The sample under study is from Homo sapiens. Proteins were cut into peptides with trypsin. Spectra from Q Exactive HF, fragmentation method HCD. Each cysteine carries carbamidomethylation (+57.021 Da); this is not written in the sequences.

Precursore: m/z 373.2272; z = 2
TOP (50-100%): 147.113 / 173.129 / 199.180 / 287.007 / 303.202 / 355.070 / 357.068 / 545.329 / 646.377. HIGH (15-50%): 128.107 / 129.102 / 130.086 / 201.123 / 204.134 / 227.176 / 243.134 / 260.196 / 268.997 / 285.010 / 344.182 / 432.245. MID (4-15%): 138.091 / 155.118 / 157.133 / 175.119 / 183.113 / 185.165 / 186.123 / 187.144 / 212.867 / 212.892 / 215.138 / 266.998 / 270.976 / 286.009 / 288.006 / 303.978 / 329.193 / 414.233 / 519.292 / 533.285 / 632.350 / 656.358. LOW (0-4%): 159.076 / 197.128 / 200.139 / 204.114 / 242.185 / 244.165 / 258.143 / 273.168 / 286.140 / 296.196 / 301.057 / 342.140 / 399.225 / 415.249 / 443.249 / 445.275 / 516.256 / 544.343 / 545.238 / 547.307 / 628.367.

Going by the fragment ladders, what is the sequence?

The precursor, m/z 373.2272 with charge state 2+, has neutral mass 744.440 Da.

Starting from water plus a proton (19.018), the y series reads from the C-terminus:
y1 147.113: +128.095 = K
y2 204.134: +57.021 = G
y3 303.202: +99.068 = V
y4 432.245: +129.043 = E
y5 545.329: +113.084 = L/I
y6 646.377: +101.048 = T
End of the y ladder to MH+: 99.07 = V

b series, N-terminal end first, starting from the mass of a proton (1.007):
b2 201.123: +200.116 = a gap that could be L/I + S, or T + V
b4 443.249: +242.126 = a gap that could be E + L/I, or K + N
What remains between the final b ion and the whole peptide (MH+, less water)? 284.19 = a gap that could be K + R

The peptide matched here is VTLEVGK; its mass is calculated as 744.438 Da. The masses do not tell L from I, so that choice is not read from the ladders.

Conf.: 0.99
Ions assigned: 129.102 y1-18, 130.086 y1-17, 147.113 y1, 173.129 a2, 183.113 b2-18, 186.123 y2-18, 187.144 TL-28 internal, 197.128 TL-18 internal, 201.123 b2, 204.134 y2, 215.138 TL internal, 243.134 LE internal, 273.168 y5^2+, 286.140 EVG internal, 296.196 b3-18, 303.202 y3, 344.182 TLE internal, 399.225 LEVG internal, 414.233 y4-18, 432.245 y4, 443.249 b4, 545.329 y5, 628.367 y6-18, 646.377 y6